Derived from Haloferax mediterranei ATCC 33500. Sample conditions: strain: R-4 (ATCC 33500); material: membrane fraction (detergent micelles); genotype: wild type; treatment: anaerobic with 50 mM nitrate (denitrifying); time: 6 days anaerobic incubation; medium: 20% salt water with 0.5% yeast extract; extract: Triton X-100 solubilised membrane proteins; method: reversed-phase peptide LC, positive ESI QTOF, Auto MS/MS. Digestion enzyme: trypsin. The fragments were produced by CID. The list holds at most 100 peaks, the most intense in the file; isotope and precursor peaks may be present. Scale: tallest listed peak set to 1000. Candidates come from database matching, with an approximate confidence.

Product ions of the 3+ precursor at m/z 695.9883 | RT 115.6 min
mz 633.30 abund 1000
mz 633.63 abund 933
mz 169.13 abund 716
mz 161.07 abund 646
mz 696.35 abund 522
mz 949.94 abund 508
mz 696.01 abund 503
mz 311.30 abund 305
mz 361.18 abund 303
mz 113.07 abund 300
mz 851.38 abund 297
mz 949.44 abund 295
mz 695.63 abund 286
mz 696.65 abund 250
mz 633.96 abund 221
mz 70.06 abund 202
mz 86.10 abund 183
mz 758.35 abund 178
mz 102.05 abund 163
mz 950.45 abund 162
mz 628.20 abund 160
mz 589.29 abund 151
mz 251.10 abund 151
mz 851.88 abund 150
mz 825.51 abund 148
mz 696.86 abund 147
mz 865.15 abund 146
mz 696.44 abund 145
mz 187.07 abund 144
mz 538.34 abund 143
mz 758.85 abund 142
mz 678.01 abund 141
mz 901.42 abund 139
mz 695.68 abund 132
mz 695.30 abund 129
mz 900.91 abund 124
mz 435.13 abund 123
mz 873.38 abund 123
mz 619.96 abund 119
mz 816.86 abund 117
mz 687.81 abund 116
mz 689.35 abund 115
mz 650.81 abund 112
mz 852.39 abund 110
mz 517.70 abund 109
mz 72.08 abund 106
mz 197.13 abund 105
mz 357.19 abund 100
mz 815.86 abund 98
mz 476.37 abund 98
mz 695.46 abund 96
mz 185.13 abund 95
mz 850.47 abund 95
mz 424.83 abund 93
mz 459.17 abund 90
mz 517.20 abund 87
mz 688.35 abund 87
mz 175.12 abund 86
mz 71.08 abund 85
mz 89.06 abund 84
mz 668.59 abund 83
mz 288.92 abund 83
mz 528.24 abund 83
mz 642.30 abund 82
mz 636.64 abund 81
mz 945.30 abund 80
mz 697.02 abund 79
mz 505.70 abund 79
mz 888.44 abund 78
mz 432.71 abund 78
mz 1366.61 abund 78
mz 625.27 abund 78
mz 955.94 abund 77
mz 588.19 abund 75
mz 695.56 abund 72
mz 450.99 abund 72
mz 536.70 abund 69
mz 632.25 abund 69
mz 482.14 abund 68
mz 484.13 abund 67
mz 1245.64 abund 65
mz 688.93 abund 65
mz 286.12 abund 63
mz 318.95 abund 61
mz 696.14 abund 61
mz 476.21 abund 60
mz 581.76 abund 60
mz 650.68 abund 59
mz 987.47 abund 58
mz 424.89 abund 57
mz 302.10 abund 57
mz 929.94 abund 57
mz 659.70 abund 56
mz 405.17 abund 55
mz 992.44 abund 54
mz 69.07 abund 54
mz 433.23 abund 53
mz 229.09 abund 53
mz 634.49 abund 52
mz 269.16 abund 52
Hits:
* GMPVADAEEYLEAVIDGER, carrying a sodium ion in place of a proton (+21.982 Da) at an undetermined site (0.90)
From protein: Large ribosomal subunit protein uL22 (rpl22P, I3R7Q4) | Species: Haloferax mediterranei | Measured neutral mass: 2084.943 Da
Assignments: 161.07 = a2; 949.94 = y17^2 M+1; 361.18 = y3; 851.38 = y15^2; 949.44 = y17^2; 70.06 = P immonium; 86.10 = L/I immonium; 758.35 = y13^2; 950.45 = y17^2 M+2; 589.29 = y5; 758.85 = y13^2 M+1; 901.42 = y16^2 M+1; 900.91 = y16^2; 72.08 = V immonium; 815.86 = y14^2; 459.17 = y4-NH3; 688.35 = y6; 175.12 = y1; 888.44 = y8; 286.12 = b3; 476.21 = y4; 302.10 = internal DGE